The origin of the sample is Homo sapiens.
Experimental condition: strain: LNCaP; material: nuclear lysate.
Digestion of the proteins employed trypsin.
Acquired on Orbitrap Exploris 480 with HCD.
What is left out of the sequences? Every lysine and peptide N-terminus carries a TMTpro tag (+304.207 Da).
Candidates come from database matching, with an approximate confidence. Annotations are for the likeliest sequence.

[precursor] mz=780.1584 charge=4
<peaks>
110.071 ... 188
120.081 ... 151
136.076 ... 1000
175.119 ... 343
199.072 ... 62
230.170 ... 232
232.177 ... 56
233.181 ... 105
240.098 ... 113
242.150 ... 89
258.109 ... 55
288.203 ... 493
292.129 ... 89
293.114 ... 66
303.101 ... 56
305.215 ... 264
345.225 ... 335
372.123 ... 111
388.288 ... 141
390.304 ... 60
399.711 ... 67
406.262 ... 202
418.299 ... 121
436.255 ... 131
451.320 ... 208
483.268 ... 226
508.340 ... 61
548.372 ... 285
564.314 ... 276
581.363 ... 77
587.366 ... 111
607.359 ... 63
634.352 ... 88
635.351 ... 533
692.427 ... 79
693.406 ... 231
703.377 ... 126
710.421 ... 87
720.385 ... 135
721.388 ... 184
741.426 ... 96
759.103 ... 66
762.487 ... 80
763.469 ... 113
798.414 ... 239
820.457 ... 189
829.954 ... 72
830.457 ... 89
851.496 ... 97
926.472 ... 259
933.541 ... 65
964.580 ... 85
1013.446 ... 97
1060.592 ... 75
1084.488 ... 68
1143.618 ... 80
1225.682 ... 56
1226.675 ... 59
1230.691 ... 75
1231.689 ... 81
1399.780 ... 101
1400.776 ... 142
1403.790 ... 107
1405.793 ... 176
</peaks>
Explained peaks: 175.119: y1; 288.203: y2; 345.225: y3; 741.426: y7; 587.366: y8^2; 693.406: y10^2; 829.954: y13^2; 436.255: b1; 564.314: b2; 635.351: b3; 798.414: b4; 926.472: b5; 607.359: a3; 240.098: int EQ-H2O; 242.150: int QI; 258.109: int EQ; 292.129: int YQ; 293.114: int YE; 136.076: Imm-Y; 305.215: tag ion; 830.457: y13^2 isotope
Leading candidate: MQAYQYEQISADPDKPLADGIR
Estimated probability: 99%
Mods: only the fixed ones | Chemical formula: C125[13C]14H219N31[15N]4O43S | Error: -1.7 ppm | Share of listed intensity explained: 50% | Backbone bonds with an ion: 12 of 21 | Source protein: Transcription elongation factor SPT6 (SUPT6H, Q7KZ85) | Protein positions: 420-441 | Protein's organism: Homo sapiens | Residues the ladder does not order: Y6-I9, S10-D12, P13-D14, P16-D19